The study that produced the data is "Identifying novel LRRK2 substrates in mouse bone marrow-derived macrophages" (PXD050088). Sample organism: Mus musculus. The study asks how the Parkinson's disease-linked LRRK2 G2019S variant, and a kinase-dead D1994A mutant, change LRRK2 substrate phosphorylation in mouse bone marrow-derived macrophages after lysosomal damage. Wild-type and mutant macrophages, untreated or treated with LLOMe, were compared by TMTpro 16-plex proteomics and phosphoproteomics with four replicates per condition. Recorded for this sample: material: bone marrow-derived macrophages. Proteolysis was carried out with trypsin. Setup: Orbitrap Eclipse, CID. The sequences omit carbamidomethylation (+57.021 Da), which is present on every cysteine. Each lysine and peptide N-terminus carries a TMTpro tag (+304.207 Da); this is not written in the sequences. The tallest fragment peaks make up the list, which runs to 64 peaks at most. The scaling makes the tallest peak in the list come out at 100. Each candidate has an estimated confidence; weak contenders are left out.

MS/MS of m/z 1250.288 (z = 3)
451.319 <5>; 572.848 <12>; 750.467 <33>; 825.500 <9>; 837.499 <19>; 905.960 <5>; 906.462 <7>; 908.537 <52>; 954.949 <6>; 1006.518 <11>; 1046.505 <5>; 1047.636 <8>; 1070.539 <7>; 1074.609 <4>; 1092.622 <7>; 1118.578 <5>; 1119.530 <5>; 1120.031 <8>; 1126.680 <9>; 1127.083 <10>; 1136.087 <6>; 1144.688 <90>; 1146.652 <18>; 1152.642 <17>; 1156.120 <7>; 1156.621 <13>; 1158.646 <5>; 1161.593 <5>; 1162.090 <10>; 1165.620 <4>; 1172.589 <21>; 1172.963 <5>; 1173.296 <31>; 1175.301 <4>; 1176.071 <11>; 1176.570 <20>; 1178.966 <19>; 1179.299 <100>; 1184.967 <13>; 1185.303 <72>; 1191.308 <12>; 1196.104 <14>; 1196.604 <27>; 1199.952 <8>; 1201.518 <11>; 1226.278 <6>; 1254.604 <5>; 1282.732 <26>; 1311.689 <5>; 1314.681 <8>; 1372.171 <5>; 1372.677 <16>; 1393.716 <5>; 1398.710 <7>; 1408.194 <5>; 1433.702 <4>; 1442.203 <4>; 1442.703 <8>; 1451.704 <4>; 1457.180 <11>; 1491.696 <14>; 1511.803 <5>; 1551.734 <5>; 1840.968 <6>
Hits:
1. HQVRT(ph)PS(ph)PLALEDTVELSS(ph)PPLSPTTK: 0.95
Modified residues: phosphorylation on T5, phosphorylation on S7 and phosphorylation on S19; Calculated monoisotopic mass: 3747.8424 Da; Explained intensity: 45%; Protein match: Lymphocyte-specific protein 1 (Lsp1, P19973); Measured neutral mass: 3747.842 Da; Order not fixed by the main ion series: H1-R4, P6-A10, L11-D13, T14-E16, P21-L22, P24-T26
Annotated peaks: y1 451.32 | y8^2 572.85 | y4 750.47 | b4 825.50 | y5 837.50 | b13-H3PO4^2 905.96 | b13-H3PO4^2+i 906.46 | b5-H3PO4 908.54 | b13^2 954.95 | b5 1006.52 | y7 1047.64 | b16-H3PO4^2 1070.54 | b16^2 1119.53 | b16^2+i 1120.03 | y8-H2O 1126.68 | b17-H3PO4^2 1127.08 | y8 1144.69 | b7-H3PO4 1172.59 | b17^2 1176.07 | b17^2+i 1176.57 | y9 1311.69 | y22^2 1372.17 | y22^2+i 1372.68 | y10 1398.71 | b23-NH3^2 1491.70 | y11 1511.80 | b10 1551.73 | y14 1840.97